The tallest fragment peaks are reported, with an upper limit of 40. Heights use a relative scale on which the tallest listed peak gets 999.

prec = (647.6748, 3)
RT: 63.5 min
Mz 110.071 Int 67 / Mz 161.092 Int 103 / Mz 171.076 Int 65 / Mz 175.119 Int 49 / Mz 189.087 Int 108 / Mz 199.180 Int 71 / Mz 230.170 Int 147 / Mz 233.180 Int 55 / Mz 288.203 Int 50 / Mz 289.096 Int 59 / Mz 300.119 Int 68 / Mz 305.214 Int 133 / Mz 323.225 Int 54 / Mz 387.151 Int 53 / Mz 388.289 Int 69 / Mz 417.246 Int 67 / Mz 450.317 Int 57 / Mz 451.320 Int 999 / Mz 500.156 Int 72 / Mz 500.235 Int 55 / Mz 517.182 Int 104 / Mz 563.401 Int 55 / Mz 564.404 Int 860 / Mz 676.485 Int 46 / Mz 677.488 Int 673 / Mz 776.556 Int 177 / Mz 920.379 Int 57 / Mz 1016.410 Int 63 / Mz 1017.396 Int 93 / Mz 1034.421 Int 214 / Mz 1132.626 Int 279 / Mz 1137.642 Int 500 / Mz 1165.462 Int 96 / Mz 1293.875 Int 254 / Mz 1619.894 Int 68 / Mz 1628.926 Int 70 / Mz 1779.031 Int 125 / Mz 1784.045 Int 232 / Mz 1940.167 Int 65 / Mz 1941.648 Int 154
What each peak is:
- y1 +K[TMTpro], 451.320
- y2 +L, 564.404
- y3 +I, 677.488
- y4 +V, 776.556
- b2 +TS, 189.087
- b8, 920.379
- b9 +N, 1034.421
- b10 +M, 1165.462
- b2-H2O, 171.076
- b3-H2O, 300.119
- b4-H2O, 387.151
- b5-H2O, 500.235
- b9-H2O, 1016.410
- b9-NH3, 1017.396
- a2, 161.092
- C[Carbamidomethyl]Q internal, 289.096
- C[Carbamidomethyl]QNN internal, 517.182
- intact tag, 305.214
Proposed peptides: {"TSESLC[Carbamidomethyl]QNNMVILK[TMTpro]": 0.99}
PTMs: carbamidomethylation on C6 and a TMTpro tag on K14
Error: -0.3 ppm
Bonds covered: 7 of 13
Organism: Rattus norvegicus
Neutral mass: 1940.003 Da

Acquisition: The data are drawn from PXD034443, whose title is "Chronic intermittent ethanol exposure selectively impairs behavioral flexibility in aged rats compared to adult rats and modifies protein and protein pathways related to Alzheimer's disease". Biological source: Rattus norvegicus. Sample conditions: material: hippocampus; time: young adult (8 weeks old at start); tmt mix: ethanol gavage and water gavage rats; fraction: 22. Cleaved with trypsin. These spectra were measured on Q Exactive HF.